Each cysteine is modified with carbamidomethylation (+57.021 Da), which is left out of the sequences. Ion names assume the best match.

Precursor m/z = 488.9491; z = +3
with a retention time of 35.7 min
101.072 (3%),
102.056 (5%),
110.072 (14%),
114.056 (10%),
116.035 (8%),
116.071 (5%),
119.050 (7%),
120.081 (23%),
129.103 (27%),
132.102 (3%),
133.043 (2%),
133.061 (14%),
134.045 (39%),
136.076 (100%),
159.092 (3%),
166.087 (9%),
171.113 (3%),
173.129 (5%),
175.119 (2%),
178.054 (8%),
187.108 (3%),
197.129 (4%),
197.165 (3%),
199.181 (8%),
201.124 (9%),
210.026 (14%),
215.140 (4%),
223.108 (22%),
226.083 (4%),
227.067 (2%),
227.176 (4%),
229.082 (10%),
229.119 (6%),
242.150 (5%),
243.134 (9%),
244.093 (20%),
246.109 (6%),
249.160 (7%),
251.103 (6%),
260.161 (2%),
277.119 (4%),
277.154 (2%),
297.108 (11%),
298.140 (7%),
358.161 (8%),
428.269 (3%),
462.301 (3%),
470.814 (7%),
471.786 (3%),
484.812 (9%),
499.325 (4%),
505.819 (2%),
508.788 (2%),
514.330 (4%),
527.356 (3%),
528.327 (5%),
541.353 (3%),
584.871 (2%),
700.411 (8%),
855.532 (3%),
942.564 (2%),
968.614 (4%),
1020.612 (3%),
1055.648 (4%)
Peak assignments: 102.056 (imm. E); 116.035 (y1-H2O); 129.103 (b2^2); 134.045 (y1); 136.076 (imm. Y); 297.108 (y2); 428.269 (b7^2); 484.812 (b8^2); 499.325 (b4); 541.353 (b9^2); 584.871 (b10^2); 855.532 (b7); 968.614 (b8)
Best candidate: KKEIKDLLISYD
Match confidence: very high, 99%
Alternative assignments: -
Elemental formula: C67H113N15O21; Calculated mass: 1463.8235 Da; Share of listed intensity explained: 40%; Bonds covered: 7 of 11; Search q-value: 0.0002; Observed mass: 1463.825 Da; Residues the ladder does not order: E3-I4, K5-L7

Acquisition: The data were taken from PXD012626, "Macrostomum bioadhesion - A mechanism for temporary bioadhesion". The sample analysed here came from Macrostomum lignano. Conditions of this sample: strain: DV1; material: tail tissue; extract: deglycosylated. The protein sample was treated with Lys-N for digestion. Fragment spectra were generated by HCD and measured on Q Exactive.